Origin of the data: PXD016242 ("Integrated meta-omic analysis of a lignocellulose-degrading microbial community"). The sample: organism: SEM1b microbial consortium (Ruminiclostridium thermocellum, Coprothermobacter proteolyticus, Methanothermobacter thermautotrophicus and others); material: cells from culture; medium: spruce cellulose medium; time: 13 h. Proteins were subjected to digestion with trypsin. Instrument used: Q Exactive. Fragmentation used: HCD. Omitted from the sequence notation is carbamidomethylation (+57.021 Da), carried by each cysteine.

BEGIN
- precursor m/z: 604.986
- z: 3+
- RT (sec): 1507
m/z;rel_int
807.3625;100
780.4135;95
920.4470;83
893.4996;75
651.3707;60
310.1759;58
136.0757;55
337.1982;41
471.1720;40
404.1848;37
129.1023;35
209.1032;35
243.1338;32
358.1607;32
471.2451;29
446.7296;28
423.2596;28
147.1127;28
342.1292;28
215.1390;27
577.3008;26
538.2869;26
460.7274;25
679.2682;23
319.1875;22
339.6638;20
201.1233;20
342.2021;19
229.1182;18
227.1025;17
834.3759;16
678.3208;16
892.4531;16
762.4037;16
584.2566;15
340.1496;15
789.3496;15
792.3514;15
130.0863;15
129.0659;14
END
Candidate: KAHPEDEIIELDLYK (very strong)
Calculated monoisotopic mass: 1811.9305 Da | Intensity explained: 91% | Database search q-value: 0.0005 | Protein: FMN-dependent NADH:quinone oxidoreductase (azoR, B5Y659) | Protein positions: 32-46 | Organism: Coprothermobacter proteolyticus
Peak identities:
b7 807.3625
y6 780.4135
b8 920.4470
y7 893.4996
y5 651.3707
y2 310.1759
immonium Y 136.0757
b3 337.1982
int. PEDE 471.1720
b7++ 404.1848
y1-H2O 129.1023
int. AH 209.1032
int. EI 243.1338
int. DEI 358.1607
int. DEII 471.2451
y3 423.2596
y1 147.1127
int. PED 342.1292
int. EI-CO 215.1390
y4 538.2869
b8++ 460.7274
b3-H2O 319.1875
b6++ 339.6638
int. LD-CO 201.1233
int. LDL 342.2021
int. LD 229.1182
int. PE 227.1025
b6 678.3208
a8 892.4531
y6-H2O 762.4037
int. PEDEI 584.2566
int. DEI-H2O 340.1496
b7-H2O 789.3496
y1-NH3 130.0863